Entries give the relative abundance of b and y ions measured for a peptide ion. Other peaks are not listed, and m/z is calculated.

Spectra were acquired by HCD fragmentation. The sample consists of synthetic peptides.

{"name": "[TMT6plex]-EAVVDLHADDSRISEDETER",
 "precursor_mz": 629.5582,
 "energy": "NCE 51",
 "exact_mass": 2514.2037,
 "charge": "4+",
 "data": [[175.1190, 58.98, "y1"], [304.1616, 5.00, "y2"], [359.2128, 62.01, "b1"], [405.2092, 14.00, "y3"], [430.2499, 100.00, "b2"], [529.3184, 70.02, "b3"], [534.2518, 21.00, "y4"], [611.2889, 13.00, "y10(2+)"], [628.3867, 13.00, "b4"], [649.2787, 6.00, "y5"], [668.8024, 2.00, "y11(2+)"], [743.4137, 60.01, "b5"], [761.8344, 2.00, "y13(2+)"], [778.3214, 4.00, "y6"], [856.4977, 4.00, "b6"], [865.3534, 12.00, "y7"], [978.4374, 6.00, "y8"]]}

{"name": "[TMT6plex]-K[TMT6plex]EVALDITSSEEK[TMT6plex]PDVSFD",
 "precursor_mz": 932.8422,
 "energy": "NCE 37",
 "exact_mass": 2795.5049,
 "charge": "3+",
 "data": [[281.1132, 3.00, "y2"], [294.2177, 1.00, "b1(2+)"], [358.7390, 14.00, "b2(2+)"], [408.2732, 12.00, "b3(2+)"], [443.7917, 17.00, "b4(2+)"], [500.3338, 8.00, "b5(2+)"], [557.8472, 100.00, "b6(2+)"], [587.4281, 3.00, "b1"], [614.3893, 10.00, "b7(2+)"], [664.9131, 6.00, "b8(2+)"], [679.2933, 2.00, "y6"], [708.4291, 2.00, "b9(2+)"], [716.4707, 4.00, "b2"], [815.5391, 3.00, "b3"], [886.5762, 3.00, "b4"], [999.6603, 1.00, "b5"], [1036.5513, 2.00, "y7"], [1059.6167, 2.00, "b13(2+)"], [1114.6873, 8.00, "b6"], [1165.6565, 2.00, "b15(2+)"], [1227.7712, 1.00, "b7"]]}

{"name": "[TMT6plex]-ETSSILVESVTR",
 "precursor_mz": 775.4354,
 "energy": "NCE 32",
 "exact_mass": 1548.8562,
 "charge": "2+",
 "data": [[175.1190, 50.98, "y1"], [276.1666, 7.00, "y2"], [359.2128, 56.01, "b1"], [375.2350, 4.00, "y3"], [460.2605, 20.00, "b2"], [462.2671, 68.99, "y4"], [547.2925, 15.00, "b3"], [591.3097, 14.00, "y5"], [634.3245, 35.01, "b4"], [690.3781, 15.00, "y6"], [747.4086, 83.01, "b5"], [803.4622, 37.01, "y7"], [860.4927, 100.00, "b6"], [916.5462, 15.00, "y8"], [959.5611, 50.00, "b7"], [1003.5782, 20.00, "y9"], [1088.6036, 49.00, "b8"], [1090.6102, 33.01, "y10"], [1175.6357, 20.00, "b9"], [1191.6580, 75.00, "y11"], [1274.7041, 4.00, "b10"], [1375.7518, 15.00, "b11"]]}

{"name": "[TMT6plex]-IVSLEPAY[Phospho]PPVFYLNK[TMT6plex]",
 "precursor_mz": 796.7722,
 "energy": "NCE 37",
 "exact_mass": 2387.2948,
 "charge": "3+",
 "data": [[343.2543, 18.01, "b1"], [376.2757, 46.00, "y1"], [442.3227, 17.00, "b2"], [490.3187, 39.99, "y2"], [529.3547, 16.00, "b3"], [555.3315, 6.00, "y7(2+)"], [603.4027, 32.01, "y3"], [603.8578, 56.98, "y8(2+)"], [642.4388, 22.00, "b4"], [766.4661, 27.00, "y4"], [771.4814, 100.00, "b5"], [868.5341, 4.00, "b6"], [913.5345, 37.99, "y5"], [939.5712, 23.00, "b7"], [1012.6029, 3.00, "y6"], [1109.6556, 12.00, "y7"], [1182.6010, 31.01, "b8"], [1206.7084, 8.00, "y8"]]}

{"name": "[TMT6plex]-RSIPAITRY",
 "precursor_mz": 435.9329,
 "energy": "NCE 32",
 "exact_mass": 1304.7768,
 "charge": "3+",
 "data": [[182.0812, 7.00, "y1"], [193.6393, 17.00, "b1(2+)"], [237.1553, 47.00, "b2(2+)"], [293.6974, 10.00, "b3(2+)"], [338.1823, 4.00, "y2"], [342.2237, 9.00, "b4(2+)"], [360.7056, 28.00, "y6(2+)"], [377.7423, 33.01, "b5(2+)"], [386.2713, 3.00, "b1"], [434.2843, 33.01, "b6(2+)"], [439.2299, 23.00, "y3"], [473.3033, 9.00, "b2"], [484.8082, 20.00, "b7(2+)"], [552.3140, 45.00, "y4"], [586.3874, 7.00, "b3"], [623.3511, 60.99, "y5"], [683.4402, 1.00, "b4"], [720.4039, 100.00, "y6"], [754.4773, 15.00, "b5"], [833.4880, 14.00, "y7"], [867.5613, 4.00, "b6"], [920.5200, 7.00, "y8"]]}

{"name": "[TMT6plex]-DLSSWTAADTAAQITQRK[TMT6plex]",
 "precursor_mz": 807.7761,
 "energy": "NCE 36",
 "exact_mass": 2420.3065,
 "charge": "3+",
 "data": [[345.1971, 71.19, "b1"], [376.2757, 100.00, "y1"], [458.2812, 22.03, "b2"], [537.3351, 8.47, "y7(2+)"], [545.3132, 28.81, "b3"], [572.8536, 10.17, "y8(2+)"], [623.3774, 64.40, "y9(2+)"], [632.3453, 37.28, "b4"], [716.4095, 8.47, "y11(2+)"], [751.9280, 11.87, "y12(2+)"], [761.4831, 11.87, "y4"], [802.4519, 35.60, "y13(2+)"], [818.4246, 22.03, "b5"], [895.4915, 11.87, "y14(2+)"], [919.4723, 16.94, "b6"], [939.0076, 8.47, "y15(2+)"], [982.5236, 10.17, "y16(2+)"], [990.5094, 11.87, "b7"], [1002.6257, 6.78, "y6"], [1039.0656, 11.87, "y17(2+)"], [1061.5465, 6.78, "b8"], [1073.6628, 10.17, "y7"], [1176.5735, 11.87, "b9"], [1245.7477, 6.78, "y9"]]}

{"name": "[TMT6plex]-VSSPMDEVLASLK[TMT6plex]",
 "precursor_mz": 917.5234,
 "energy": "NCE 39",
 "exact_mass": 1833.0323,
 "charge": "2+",
 "data": [[329.2386, 93.99, "b1"], [376.2757, 100.00, "y1"], [416.2707, 72.02, "b2"], [489.3598, 38.99, "y2"], [503.3027, 77.98, "b3"], [576.3918, 73.00, "y3"], [647.4290, 58.01, "y4"], [731.3959, 11.00, "b5"], [760.5130, 39.99, "y5"], [846.4229, 68.99, "b6"], [859.5814, 17.00, "y6"], [975.4655, 45.00, "b7"], [988.6240, 27.00, "y7"], [1074.5339, 30.00, "b8"], [1103.6510, 7.00, "y8"], [1187.6179, 21.00, "b9"], [1234.6914, 3.00, "y9"], [1258.6550, 17.00, "b10"], [1331.7443, 23.00, "y10"], [1345.6871, 7.00, "b11"], [1418.7762, 4.00, "y11"], [1458.7711, 1.00, "b12"], [1505.8082, 11.00, "y12"]]}

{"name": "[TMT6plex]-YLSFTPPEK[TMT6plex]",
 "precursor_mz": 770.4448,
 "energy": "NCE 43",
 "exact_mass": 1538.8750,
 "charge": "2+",
 "data": [[350.2156, 3.00, "y4(2+)"], [376.2757, 42.99, "y1"], [393.2336, 87.99, "b1"], [505.3183, 12.00, "y2"], [506.3176, 45.00, "b2"], [593.3496, 52.98, "b3"], [602.3711, 50.98, "y3"], [699.4238, 100.00, "y4"], [740.4180, 23.00, "b4"], [800.4716, 9.00, "y5"], [841.4657, 15.00, "b5"], [947.5400, 1.00, "y6"], [1034.5720, 4.00, "y7"], [1035.5713, 1.00, "b7"], [1147.6560, 1.00, "y8"]]}

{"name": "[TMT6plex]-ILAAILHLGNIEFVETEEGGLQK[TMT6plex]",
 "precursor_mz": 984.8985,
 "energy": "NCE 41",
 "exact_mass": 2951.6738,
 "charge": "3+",
 "data": [[343.2543, 17.00, "b1"], [376.2757, 27.00, "y1"], [456.3383, 13.00, "b2"], [481.3234, 42.99, "b7(2+)"], [504.3343, 20.00, "y2"], [527.3754, 25.00, "b3"], [537.8655, 15.00, "b8(2+)"], [566.3762, 16.00, "b9(2+)"], [598.4125, 75.00, "b4"], [617.4184, 8.00, "y3"], [623.3976, 37.01, "b10(2+)"], [674.4398, 9.00, "y4"], [679.9397, 13.00, "b11(2+)"], [711.4966, 100.00, "b5"], [731.4613, 24.00, "y5"], [744.4610, 14.00, "b12(2+)"], [817.9952, 5.00, "b13(2+)"], [824.5807, 98.00, "b6"], [860.5039, 11.00, "y6"], [961.6396, 8.00, "b7"], [989.5465, 7.00, "y7"], [1090.5941, 10.00, "y8"], [1219.6367, 9.00, "y9"], [1318.7052, 3.00, "y10"], [1465.7736, 3.00, "y11"], [1594.8162, 2.00, "y12"]]}

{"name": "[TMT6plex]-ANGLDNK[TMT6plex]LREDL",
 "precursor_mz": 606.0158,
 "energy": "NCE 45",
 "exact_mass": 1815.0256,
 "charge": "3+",
 "data": [[132.1019, 13.00, "y1"], [247.1288, 10.00, "y2"], [301.2073, 54.98, "b1"], [415.2502, 42.99, "b2"], [472.2717, 100.00, "b3"], [501.8109, 8.00, "y6(2+)"], [532.2725, 22.00, "y4"], [558.8323, 25.00, "y7(2+)"], [585.3558, 26.00, "b4"], [586.3454, 37.99, "b7(2+)"], [616.3458, 6.00, "y8(2+)"], [642.8875, 18.01, "b8(2+)"], [645.3566, 18.01, "y5"], [700.3827, 77.98, "b5"], [701.3986, 35.01, "y10(2+)"], [814.4257, 18.99, "b6"], [1116.6575, 6.00, "y7"]]}

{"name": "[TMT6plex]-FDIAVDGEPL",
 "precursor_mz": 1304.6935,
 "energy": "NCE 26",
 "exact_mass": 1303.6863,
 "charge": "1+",
 "data": [[229.1547, 1.00, "y2"], [377.2386, 2.00, "b1"], [492.2656, 9.00, "b2"], [605.3496, 9.00, "b3"], [676.3867, 16.00, "b4"], [775.4551, 20.00, "b5"], [890.4821, 48.00, "b6"], [947.5035, 8.00, "b7"], [1076.5461, 100.00, "b8"], [1173.5989, 4.00, "b9"]]}